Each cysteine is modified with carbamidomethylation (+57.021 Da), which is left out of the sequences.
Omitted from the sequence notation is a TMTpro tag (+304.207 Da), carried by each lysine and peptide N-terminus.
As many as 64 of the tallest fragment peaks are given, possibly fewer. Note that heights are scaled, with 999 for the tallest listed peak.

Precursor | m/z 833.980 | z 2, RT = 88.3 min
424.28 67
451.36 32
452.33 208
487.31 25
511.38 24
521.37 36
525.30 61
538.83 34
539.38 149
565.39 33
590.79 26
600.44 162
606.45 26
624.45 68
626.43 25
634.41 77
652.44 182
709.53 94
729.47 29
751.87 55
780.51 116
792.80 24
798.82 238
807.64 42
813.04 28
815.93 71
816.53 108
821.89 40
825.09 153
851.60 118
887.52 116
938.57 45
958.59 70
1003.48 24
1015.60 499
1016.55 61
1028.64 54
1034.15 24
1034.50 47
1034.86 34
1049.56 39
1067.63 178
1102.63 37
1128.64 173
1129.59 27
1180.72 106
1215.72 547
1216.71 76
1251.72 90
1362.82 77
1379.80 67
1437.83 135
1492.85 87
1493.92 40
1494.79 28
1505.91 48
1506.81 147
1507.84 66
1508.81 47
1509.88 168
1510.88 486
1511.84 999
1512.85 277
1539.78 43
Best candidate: FSIGAASELAQLR [0.90]
Monoisotopic mass: 1665.9375 Da | Share of listed intensity explained: 54% | Bonds covered: 12 of 12 | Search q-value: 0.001 | Species: Streptomyces formicae | Peptide ends: one end was not made by the enzyme
Fragment annotation: 424.28 = a1+, 452.33 = b1+, 487.31 = y4+, 511.38 = a2+, 521.37 = b2-H2O+, 539.38 = b2+, 600.44 = y5+, 624.45 = a3+, 634.41 = b3-H2O+, 652.44 = b3+, 709.53 = b4+, 729.47 = y6+, 780.51 = b5+, 816.53 = y7+, 825.09 = precursor-H2O++, 851.60 = b6+, 887.52 = y8+, 938.57 = b7+, 958.59 = y9+, 1015.60 = y10+, 1016.55 = y10+ 13C, 1049.56 = b8-H2O+, 1067.63 = b8+, 1128.64 = y11+, 1129.59 = y11+ 13C, 1180.72 = b9+, 1215.72 = y12+, 1216.71 = y12+ 13C, 1251.72 = b10+, 1362.82 = b11-NH3+, 1379.80 = b11+, 1492.85 = b12+, 1493.92 = b12+ 13C

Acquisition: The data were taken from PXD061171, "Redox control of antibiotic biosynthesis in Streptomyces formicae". Biological source: Streptomyces formicae. Conditions of this sample: material: whole-cell biomass; medium: SFM agar; time: 5 days growth. Protein cleavage by trypsin. The mass spectrometer used was Orbitrap Eclipse, with CID as the fragmentation method. Expect fragment mass errors of up to 0.5 m/z.